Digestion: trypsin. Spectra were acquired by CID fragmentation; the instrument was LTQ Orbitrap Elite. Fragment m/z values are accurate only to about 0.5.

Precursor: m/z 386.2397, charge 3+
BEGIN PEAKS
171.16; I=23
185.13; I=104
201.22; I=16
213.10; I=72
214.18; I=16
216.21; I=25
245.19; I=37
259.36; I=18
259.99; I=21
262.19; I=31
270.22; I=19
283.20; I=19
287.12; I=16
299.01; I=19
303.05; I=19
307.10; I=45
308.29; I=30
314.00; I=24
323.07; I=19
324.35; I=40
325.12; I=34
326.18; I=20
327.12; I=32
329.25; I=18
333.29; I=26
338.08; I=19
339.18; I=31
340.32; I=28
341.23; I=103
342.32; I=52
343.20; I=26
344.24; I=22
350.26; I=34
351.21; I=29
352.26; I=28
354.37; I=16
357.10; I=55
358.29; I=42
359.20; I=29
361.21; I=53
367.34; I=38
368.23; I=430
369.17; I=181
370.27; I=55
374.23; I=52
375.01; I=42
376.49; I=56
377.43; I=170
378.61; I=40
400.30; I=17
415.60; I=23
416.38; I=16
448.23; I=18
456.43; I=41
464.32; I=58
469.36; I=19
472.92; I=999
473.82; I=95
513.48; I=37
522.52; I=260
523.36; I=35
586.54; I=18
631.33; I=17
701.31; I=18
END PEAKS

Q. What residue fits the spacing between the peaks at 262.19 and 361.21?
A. Spacing 99.02 -> valine (V), residue mass 99.07.

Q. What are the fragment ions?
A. y8^2 472.92 | y9^2 522.52 | a2 185.13 | b2 213.10 | y3 361.21 | y2 262.19

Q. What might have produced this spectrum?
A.
1. LVDKLNLVSR (0.99)

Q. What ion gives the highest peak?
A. The identity of the m/z 472.92 peak is y8^2: the last 8 residues (DKLNLVSR), charge 2+.

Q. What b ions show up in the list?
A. b2.